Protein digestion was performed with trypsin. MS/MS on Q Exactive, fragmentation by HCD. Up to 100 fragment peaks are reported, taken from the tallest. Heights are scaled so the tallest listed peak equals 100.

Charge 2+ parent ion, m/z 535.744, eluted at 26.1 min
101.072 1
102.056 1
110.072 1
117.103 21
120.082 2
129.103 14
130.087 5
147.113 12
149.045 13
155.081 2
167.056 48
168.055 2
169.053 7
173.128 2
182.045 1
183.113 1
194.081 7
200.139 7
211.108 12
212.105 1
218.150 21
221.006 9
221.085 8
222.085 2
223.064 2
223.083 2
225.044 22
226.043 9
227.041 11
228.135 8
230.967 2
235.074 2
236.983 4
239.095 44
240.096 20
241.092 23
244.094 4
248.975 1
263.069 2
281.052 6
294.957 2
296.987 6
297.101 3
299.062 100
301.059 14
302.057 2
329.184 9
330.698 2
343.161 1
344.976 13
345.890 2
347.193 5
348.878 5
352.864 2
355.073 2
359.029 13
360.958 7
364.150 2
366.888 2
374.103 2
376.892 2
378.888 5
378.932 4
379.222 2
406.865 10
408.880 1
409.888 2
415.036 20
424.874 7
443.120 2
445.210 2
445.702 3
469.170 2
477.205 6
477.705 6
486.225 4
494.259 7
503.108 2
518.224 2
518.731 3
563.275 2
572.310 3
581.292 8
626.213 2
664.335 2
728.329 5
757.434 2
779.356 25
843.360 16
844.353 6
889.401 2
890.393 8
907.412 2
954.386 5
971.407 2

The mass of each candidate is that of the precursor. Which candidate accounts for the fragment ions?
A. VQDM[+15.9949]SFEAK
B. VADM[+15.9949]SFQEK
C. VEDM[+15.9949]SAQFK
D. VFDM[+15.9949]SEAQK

A, that is, VQDM[+15.9949]SFEAK. The counts of b and y ions that match are 10 for A, 2 for B, 2 for C and 2 for D.

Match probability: 99%
Peak labels:
mz,ion
101.072,immonium Q
102.056,immonium E
120.082,immonium F
129.103,y1-H2O
130.087,y1-NH3
147.113,y1
200.139,a2
211.108,b2-NH3
218.150,y2
228.135,b2
329.184,y3-H2O
343.161,b3
347.193,y3
477.205,y8-H2O²⁺
477.705,y8-H2O²⁺ M+1
494.259,y4
581.292,y5
664.335,y6-CH4SO
728.329,y6
779.356,y7-CH4SO
843.360,y7
907.412,y8-CH4SO
954.386,y8-NH3
971.407,y8